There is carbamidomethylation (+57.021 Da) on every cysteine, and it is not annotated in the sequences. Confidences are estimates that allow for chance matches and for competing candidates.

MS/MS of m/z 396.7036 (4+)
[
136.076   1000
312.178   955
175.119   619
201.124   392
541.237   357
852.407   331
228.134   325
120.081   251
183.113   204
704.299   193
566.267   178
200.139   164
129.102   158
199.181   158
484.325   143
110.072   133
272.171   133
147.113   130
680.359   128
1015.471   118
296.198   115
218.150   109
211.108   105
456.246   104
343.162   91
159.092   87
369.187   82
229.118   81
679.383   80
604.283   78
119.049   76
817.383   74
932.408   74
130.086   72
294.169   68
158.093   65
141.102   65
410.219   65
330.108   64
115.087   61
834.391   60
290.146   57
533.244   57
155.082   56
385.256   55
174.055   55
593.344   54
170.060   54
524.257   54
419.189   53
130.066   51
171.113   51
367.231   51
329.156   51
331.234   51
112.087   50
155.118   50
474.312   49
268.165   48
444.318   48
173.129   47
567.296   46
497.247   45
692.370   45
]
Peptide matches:
1) LNLDLYGDRPDHR (99%)
Precursor error: +0.1 ppm; Intensity explained: 56%; Bonds covered: 8 of 12; Neutral mass: 1582.785 Da; Order taken from the database: L1-N2, L3-D4, G7-D8, P10-D11
Assigned peaks:
175.119,y1
312.178,y2
524.257,y4
680.359,y5
852.407,y7
1015.471,y8
228.134,b2
456.246,b4
158.093,y1-NH3
294.169,y2-H2O
834.391,y7-H2O
211.108,b2-NH3
200.139,a2
201.124,LD-CO internal
229.118,LD internal
329.156,GDR internal
343.162,NLD internal
369.187,DRP internal
110.072,Imm-H
112.087,Imm-R-NH3
136.076,Imm-Y

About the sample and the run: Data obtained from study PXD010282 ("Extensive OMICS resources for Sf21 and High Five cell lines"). The study covers Spodoptera frugiperda and Trichoplusia ni. Sample conditions: strain: Sf21; material: cells; extract: tryptic peptides, high pH reversed-phase prefractionated; method: MaxQuant Andromeda peak list, HCD FTMS. Protease used: trypsin. Where isotope peaks gave a fragment's charge, it was converted to its singly charged m/z.